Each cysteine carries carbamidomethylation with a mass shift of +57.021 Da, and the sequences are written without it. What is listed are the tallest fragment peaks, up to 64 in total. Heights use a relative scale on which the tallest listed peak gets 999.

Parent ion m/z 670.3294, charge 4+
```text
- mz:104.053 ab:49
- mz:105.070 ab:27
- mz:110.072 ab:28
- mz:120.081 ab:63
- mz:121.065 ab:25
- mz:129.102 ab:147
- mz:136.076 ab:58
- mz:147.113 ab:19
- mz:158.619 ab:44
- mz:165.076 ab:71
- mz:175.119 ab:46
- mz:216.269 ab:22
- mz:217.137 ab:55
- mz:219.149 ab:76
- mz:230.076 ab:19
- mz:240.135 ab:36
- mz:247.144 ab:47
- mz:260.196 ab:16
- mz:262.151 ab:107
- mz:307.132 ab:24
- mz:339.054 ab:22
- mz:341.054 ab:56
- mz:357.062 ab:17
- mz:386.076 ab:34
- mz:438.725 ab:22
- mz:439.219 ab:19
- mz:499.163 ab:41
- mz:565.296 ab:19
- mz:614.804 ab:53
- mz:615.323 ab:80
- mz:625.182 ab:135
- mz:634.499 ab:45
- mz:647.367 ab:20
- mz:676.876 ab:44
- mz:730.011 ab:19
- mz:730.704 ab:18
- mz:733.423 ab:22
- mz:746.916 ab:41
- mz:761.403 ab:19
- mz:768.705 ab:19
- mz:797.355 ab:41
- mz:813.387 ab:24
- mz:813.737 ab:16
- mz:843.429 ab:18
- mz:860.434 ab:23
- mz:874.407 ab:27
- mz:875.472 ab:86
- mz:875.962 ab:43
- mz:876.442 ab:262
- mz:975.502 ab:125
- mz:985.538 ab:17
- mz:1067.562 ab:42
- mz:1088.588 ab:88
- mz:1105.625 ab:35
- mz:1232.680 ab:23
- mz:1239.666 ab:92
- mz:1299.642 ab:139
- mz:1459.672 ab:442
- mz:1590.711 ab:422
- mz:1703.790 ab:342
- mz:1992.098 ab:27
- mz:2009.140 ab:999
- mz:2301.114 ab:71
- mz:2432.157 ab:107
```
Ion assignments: 175.119 [y1 +R] | 262.151 [y2 +S] | 614.804 [y11 2+] | 1299.642 [y12 +A] | 1459.672 [y13 +C] | 1590.711 [y14 +M] | 1703.790 [y15 +L] | 647.367 [b5] | 761.403 [b6 +N] | 876.442 [b7 +D] | 438.725 [b7 2+] | 975.502 [b8 +V] | 1088.588 [b9 +L] | 120.081 [b2-NH3 2+] | 860.434 [b15-H2O 2+] | 219.149 [internal VF-CO] | 230.076 [internal ND] | 247.144 [internal VF] | 104.053 [imm M] | 110.072 [imm H]
Possible peptides:
#1 RVFMLNDVLMCATVSSRPSHDSR (90%)
Molecular formula: C111H184N36O35S3 | Share of listed intensity explained: 46% | Backbone bonds with an ion: 10 of 22 | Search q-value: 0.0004 | From protein: Rho guanine nucleotide exchange factor 10 (ARHGEF10, O15013) | Organism: Homo sapiens

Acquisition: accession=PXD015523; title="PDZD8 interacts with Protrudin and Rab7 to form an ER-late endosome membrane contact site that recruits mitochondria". The sample was taken from Homo sapiens. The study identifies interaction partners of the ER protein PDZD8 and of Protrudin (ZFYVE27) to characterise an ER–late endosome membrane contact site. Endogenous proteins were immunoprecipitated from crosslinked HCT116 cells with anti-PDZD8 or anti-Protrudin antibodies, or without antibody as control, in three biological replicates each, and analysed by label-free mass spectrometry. The sample: strain: HCT116; material: cells; treatment: DSP crosslinking; extract: immunoprecipitation, on-bead tryptic digest. Proteins were digested with trypsin. MS instrument: Q Exactive Plus. The software merged each recognised isotope cluster into one peak at charge 1.